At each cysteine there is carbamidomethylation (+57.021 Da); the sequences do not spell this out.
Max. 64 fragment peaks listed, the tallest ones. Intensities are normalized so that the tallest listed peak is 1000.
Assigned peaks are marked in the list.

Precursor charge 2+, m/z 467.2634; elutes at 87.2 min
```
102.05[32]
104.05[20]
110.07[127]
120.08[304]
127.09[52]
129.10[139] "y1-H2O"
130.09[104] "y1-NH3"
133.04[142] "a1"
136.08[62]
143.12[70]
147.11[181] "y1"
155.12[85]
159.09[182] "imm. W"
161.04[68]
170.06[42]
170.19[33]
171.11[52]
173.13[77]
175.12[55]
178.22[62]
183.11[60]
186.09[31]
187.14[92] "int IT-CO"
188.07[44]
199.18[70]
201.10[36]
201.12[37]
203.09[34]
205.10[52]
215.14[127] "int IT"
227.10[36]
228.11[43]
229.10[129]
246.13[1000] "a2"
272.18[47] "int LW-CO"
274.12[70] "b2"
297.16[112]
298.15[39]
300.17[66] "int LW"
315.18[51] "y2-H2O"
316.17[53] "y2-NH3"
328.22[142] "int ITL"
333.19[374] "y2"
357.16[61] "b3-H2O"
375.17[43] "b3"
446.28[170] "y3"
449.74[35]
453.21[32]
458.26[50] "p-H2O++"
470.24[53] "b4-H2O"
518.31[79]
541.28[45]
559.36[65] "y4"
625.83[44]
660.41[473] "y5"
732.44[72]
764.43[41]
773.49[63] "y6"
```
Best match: CITLLWK
P(correct): 0.99
Close rivals: nothing close
Theoretical neutral mass: 932.5154 Da
Mass error: -3.3 ppm
Cleavages seen: 6 of 6
Protein: Very low-density lipoprotein receptor (VLDLR, P98155)
Measured neutral mass: 932.512 Da

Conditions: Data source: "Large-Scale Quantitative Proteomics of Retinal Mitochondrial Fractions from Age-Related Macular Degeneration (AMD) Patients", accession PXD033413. Sample: Homo sapiens. Conditions of this sample: material: retinal pigment epithelium, organelle-enriched fraction; clinical group: no AMD (Minnesota Grading System stage 1). Protein digestion was performed with trypsin. Run on Orbitrap Fusion Lumos.